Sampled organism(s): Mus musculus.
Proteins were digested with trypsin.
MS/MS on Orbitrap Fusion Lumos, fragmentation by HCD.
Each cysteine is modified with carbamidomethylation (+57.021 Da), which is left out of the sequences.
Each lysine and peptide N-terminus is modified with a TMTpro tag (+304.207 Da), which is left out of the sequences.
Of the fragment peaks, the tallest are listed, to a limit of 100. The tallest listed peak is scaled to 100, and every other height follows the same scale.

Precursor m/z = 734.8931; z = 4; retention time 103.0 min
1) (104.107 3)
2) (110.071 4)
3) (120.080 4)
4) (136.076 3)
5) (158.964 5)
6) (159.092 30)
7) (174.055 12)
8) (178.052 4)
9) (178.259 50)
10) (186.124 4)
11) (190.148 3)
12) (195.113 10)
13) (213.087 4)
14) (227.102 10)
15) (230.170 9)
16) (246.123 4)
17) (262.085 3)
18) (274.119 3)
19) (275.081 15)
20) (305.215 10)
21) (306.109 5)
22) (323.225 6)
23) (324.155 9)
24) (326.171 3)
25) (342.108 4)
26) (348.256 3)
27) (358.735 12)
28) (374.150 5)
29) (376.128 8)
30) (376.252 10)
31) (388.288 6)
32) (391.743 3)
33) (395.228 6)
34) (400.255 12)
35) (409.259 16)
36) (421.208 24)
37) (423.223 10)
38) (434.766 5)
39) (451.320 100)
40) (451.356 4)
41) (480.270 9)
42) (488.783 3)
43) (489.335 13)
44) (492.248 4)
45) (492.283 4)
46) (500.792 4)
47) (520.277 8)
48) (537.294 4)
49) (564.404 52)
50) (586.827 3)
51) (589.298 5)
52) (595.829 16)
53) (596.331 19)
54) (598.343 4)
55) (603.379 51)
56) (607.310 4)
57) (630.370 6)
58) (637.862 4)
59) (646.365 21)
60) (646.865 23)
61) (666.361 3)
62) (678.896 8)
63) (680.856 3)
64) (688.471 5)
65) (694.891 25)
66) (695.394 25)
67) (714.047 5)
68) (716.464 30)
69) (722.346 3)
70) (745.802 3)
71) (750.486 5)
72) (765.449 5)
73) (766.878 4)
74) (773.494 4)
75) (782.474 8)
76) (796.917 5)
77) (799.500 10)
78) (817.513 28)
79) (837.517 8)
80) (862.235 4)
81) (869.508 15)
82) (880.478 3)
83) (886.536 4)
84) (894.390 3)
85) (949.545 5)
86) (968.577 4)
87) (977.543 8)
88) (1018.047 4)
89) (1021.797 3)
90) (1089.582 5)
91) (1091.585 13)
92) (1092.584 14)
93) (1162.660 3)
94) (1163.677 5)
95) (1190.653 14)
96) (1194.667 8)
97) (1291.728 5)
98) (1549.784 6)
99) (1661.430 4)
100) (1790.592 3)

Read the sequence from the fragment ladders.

Taking the precursor at m/z 734.8931 with its charge of 4+, we get a neutral mass of 2935.543 Da.

Start at 19.018 (water plus a proton) and follow the y series from the C-terminus:
y1 451.320: +432.302 = K(+304.21)
y2 564.404: +113.084 = L/I
y 782.474: +218.070 = a mass that would fit A + M(+15.99), or M + S
y 869.508: +87.034 = S
y 968.577: +99.069 = V
y 1194.667: +226.090 = a mass that would fit E + P
y 1291.728: +97.061 = P
From the end of the y ladder to the whole peptide (MH+): 1644.82 = residues not identified by this step

b fragments, read from the N-terminus, starting with one proton (1.007):
b1 376.252: +375.245 = A with the terminal +304.21
b2 489.335: +113.083 = L/I
b3 603.379: +114.044 = N
b4 716.464: +113.085 = L/I
b5 817.513: +101.049 = T
b6 977.543: +160.030 = C(+57.02)
b7 1091.585: +114.042 = N
b8 1190.653: +99.068 = V

The complement of y 1291.728 lies 455.18 from b 1190.653: residues not identified by this step

Partial sequence: ALNLTCNV<gap 455.18>P<gap 226.090>VS<gap 218.070>LK. Leu and Ile weigh the same, so both are written L.

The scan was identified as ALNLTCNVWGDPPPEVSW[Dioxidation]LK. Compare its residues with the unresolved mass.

WGDP accounts for the 455.18 gap (calc. 455.180).
PE accounts for the 226.090 gap (calc. 226.095).
W[Dioxidation] accounts for the 218.070 gap (calc. 218.069).
Its calculated mass is 2935.540 Da, and the precursor gives 2935.543.

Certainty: 0.90
Annotation: 451.320 -> y1 | 564.404 -> y2 | 782.474 -> y3 | 391.743 -> y3²⁺ | 869.508 -> y4 | 968.577 -> y5 | 1194.667 -> y7 | 1291.728 -> y8 | 646.365 -> y8²⁺ | 694.891 -> y9²⁺ | 376.252 -> b1 | 489.335 -> b2 | 603.379 -> b3 | 716.464 -> b4 | 817.513 -> b5 | 977.543 -> b6 | 1091.585 -> b7 | 1190.653 -> b8 | 765.449 -> y3-NH3 | 799.500 -> b5-H2O | 348.256 -> a1 | 688.471 -> a4 | 949.545 -> a6 | 1162.660 -> a8 | 195.113 -> PP internal | 213.087 -> DP internal | 227.102 -> PE internal | 262.085 -> TC internal | 275.081 -> CN internal | 306.109 -> SW[Dioxidation] internal | 324.155 -> PPE internal | 326.171 -> PEV internal | 374.150 -> CNV internal | 376.128 -> TCN internal | 421.208 -> PPPE internal | 423.223 -> PPEV internal | 520.277 -> PPPEV internal | 607.310 -> PPPEVS internal | 159.092 -> imm(W) | 305.215 -> intact tag | 646.865 -> y8²⁺ isotope | 695.394 -> y9²⁺ isotope | 1092.584 -> b7 isotope